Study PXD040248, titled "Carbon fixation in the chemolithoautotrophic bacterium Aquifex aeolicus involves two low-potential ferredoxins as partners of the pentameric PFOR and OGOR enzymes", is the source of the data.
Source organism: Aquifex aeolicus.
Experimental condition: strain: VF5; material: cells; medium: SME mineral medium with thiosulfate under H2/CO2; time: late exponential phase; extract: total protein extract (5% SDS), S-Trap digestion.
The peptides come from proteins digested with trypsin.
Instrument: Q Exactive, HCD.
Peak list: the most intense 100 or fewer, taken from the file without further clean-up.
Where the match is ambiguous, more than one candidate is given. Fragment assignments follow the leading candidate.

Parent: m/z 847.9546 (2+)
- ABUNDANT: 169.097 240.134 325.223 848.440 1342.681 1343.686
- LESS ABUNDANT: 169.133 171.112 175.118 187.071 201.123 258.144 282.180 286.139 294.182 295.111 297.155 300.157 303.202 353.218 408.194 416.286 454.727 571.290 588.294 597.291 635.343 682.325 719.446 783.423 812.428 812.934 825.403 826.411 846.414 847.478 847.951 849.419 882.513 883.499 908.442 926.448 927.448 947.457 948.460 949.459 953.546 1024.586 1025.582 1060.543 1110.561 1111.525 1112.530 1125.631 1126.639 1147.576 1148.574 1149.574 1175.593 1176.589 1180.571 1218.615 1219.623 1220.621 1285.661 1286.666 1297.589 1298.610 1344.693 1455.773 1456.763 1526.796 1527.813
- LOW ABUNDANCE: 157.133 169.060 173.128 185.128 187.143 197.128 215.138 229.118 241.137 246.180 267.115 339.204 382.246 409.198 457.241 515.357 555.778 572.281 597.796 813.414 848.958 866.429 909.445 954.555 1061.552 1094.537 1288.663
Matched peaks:
240.13,b3
1342.68,y13
169.10,b2
1343.69,y13 iso1
325.22,a4
882.51,y8
1125.63,y11
953.55,y9
1024.59,y10
719.45,y7
416.29,y4
353.22,b4
303.20,y3
847.95,p++
1285.66,y12
1455.77,y14
282.18,int(PAI)
1344.69,y13 iso2
1286.67,y12 iso1
812.43,y16++
1126.64,y11 iso1
1025.58,y10 iso1
1456.76,y14 iso1
1526.80,y15
812.93,y16++ iso1
954.56,y9 iso1
241.14,b3 iso1
246.18,y2
515.36,y5
339.20,int(PAIG)
Potential peptides:
1. APAIGC[+57.0215]TAAYGFVLGVK, probability 0.99
Modified residues: carbamidomethylation on C6
Chemical formula: C78H123N19O21S
Monoisotopic mass: 1693.8862 Da
Precursor mass error: +5.0 ppm
Bonds covered: 14 of 16
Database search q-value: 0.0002
Protein match: Methylthioribose-1-phosphate isomerase (mtnA, O67879)
Location: 178-194
Taxon: Aquifex aeolicus
Observed mass: 1693.895 Da
Specificity: one end was not made by the enzyme